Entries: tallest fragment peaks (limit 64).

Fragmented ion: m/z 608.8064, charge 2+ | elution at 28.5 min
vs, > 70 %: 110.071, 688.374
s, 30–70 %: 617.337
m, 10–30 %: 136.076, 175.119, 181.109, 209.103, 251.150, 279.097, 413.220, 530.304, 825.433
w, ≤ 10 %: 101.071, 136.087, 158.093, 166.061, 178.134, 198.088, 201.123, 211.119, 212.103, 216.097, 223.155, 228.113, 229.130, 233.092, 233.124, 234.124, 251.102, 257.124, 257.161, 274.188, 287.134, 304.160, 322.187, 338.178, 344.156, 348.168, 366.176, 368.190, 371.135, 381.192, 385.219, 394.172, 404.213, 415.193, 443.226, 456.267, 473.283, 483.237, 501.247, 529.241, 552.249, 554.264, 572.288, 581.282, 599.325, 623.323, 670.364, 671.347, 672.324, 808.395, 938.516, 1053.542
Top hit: YDLHASGAQVR
Est. probability: 99%
Other possibilities: -
Mods: none; Chemical formula: C52H81N17O17; Precursor error: -1.1 ppm; Matched intensity: 86%; Cleavages seen: 9 of 10; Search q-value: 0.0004; Species: Haloferax volcanii; Neutral mass: 1215.598 Da; Order not shown by the fragments: A8-Q9
Peak annotations: 101.071 [imm. Q]; 110.071 [imm. H]; 136.076 [imm. Y]; 158.093 [y1-17]; 175.119 [y1]; 181.109 [int. HA-28]; 198.088 [int. ASG-18]; 209.103 [int. HA]; 216.097 [int. ASG]; 223.155 [int. LH-28]; 251.102 [a2]; 251.150 [int. LH]; 257.124 [int. GAQ]; 257.161 [y2-17]; 274.188 [y2]; 279.097 [b2]; 287.134 [int. ASGA]; 322.187 [int. LHA]; 344.156 [b6^2]; 366.176 [int. DLH]; 385.219 [y3-17]; 404.213 [y8-18^2]; 413.220 [y8^2]; 473.283 [y4]; 501.247 [a4]; 529.241 [b4]; 530.304 [y5]; 599.325 [y6-18]; 617.337 [y6]; 670.364 [y7-18]; 671.347 [y7-17]; 688.374 [y7]; 825.433 [y8]; 938.516 [y9]; 1053.542 [y10]

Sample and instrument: Material from Haloferax volcanii was analysed. The study maps the protein-protein interaction network of archaeal translation initiation factors and RNA polymerase subunits in Haloferax volcanii. N-terminally His6-tagged baits were overproduced in deletion or wild-type strains, affinity isolated under high salt, and co-isolated proteins identified by LC-MS/MS, with DHFR-overproducing and empty-vector strains as negative controls, in three biological replicates. Recorded for this sample: material: cytoplasmic extract, nickel affinity eluate; extract: His6-tag co-affinity isolation, tryptic digest. The peptides come from proteins digested with trypsin. Mass spectrometer LTQ Orbitrap Velos, fragmentation HCD.